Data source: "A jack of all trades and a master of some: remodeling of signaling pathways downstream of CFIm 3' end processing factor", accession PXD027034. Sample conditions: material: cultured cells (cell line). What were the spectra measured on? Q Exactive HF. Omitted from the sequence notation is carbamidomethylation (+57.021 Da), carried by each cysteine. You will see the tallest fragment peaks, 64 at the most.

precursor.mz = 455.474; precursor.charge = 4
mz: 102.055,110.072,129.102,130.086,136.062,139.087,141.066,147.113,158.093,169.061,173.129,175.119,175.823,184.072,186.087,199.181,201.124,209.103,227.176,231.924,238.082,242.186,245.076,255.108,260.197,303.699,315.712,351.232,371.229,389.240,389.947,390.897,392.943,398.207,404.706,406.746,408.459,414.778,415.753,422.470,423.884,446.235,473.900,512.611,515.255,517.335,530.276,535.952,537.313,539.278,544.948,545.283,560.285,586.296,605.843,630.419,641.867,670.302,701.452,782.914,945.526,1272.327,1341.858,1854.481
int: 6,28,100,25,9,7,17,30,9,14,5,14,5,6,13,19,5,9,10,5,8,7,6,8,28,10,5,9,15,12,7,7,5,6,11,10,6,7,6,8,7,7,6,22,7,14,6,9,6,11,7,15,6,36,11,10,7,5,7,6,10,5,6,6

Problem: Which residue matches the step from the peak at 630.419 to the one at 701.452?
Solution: Difference 71.033, in line with alanine (A) (residue mass 71.037).

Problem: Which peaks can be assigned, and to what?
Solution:
  147.113 y1
  260.197 y2
  389.240 y3
  517.335 y4
  630.419 y5
  315.712 y5(2+)
  701.452 y6
  351.232 y6(2+)
  415.753 y7(2+)
  945.526 y8
  537.313 y9(2+)
  605.843 y10(2+)
  186.087 b2
  129.102 y1-H2O
  130.086 y1-NH3
  242.186 y2-H2O
  371.229 y3-H2O
  406.746 y7-H2O(2+)
  169.061 b2-NH3
  255.108 b3-H3PO4
  158.093 a2
  102.055 immonium E
  110.072 immonium H

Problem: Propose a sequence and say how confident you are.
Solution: ANS[Phospho]GQAHKDEALKELK
Assignment confidence: near certain
Other candidates: none